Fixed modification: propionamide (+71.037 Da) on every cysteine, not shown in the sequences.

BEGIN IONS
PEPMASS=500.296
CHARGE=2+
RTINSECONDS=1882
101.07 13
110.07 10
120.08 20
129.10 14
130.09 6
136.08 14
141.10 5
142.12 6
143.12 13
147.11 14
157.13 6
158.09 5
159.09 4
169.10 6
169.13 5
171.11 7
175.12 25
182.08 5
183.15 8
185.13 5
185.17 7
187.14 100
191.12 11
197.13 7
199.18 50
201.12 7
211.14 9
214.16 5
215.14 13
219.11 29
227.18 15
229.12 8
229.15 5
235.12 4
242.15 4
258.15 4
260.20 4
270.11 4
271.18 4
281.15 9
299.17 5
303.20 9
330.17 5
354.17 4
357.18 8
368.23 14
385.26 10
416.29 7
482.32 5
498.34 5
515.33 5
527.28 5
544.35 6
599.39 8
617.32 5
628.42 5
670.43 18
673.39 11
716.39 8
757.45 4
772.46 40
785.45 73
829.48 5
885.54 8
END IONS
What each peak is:
y1: 175.12
y3: 385.26
y4: 498.34
y5: 599.39
y6: 670.43
y7: 785.45
b2: 215.14
b3: 330.17
y1-NH3: 158.09
y2-NH3: 271.18
y3-NH3: 368.23
b2-H2O: 197.13
a2: 187.14
Proposed sequence: TIDATLPIR (secure)
Modifications: none | Molecular formula: C44H78N12O14 | Calculated mass: 998.5760 Da | Backbone bonds with an ion: 6 of 8 | Neutral mass: 998.577 Da

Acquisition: The protease used was trypsin. The peptides were measured on Q Exactive.